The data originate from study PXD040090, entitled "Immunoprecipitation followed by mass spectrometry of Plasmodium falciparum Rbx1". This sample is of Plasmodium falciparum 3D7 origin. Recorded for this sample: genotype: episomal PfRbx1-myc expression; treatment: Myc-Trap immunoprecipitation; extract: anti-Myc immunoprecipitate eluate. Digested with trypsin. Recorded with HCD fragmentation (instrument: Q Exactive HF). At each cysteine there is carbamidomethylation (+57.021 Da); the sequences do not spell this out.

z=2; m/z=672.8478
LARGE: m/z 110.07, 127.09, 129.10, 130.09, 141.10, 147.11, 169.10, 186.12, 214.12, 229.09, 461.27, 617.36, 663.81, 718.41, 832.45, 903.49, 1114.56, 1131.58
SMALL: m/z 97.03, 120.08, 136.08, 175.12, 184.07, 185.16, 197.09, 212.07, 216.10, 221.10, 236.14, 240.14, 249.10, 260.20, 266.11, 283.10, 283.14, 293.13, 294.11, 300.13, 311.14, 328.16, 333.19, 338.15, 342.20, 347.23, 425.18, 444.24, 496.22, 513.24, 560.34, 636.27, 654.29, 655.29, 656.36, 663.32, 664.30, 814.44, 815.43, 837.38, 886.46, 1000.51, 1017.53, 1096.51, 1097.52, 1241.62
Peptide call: NVNNANTGVNSLK
P(correct): 99%
Other contenders: n/a
Modified residues: none; Calculated mass: 1343.6793 Da; Share of listed intensity explained: 66%; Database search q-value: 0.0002; Protein match: Erythrocyte membrane-associated antigen (PF3D7_0703500, Q8IC35); Location: 393-405; Taxon: Plasmodium falciparum; Observed mass: 1343.681 Da; Order not shown by the fragments: N1-V2
Ion assignments:
ion	m/z
y1 +K	147.11
y2 +L	260.20
y3 +S	347.23
y4 +N	461.27
y5 +V	560.34
y6 +G	617.36
y7 +T	718.41
y8 +N	832.45
y9 +A	903.49
y10 +N	1017.53
y11 +N	1131.58
b2 +NV	214.12
b3 +N	328.16
b5 +NA	513.24
y1-H2O	129.10
y1-NH3	130.09
y4-NH3	444.24
y8-H2O	814.44
y8-NH3	815.43
y9-NH3	886.46
y10-NH3	1000.51
y11-NH3	1114.56
b2-NH3	197.09
b3-NH3	311.14
b4-NH3	425.18
b5-NH3	496.22
a2	186.12
int. NT	216.10
int. NN	229.09
int. NNA	300.13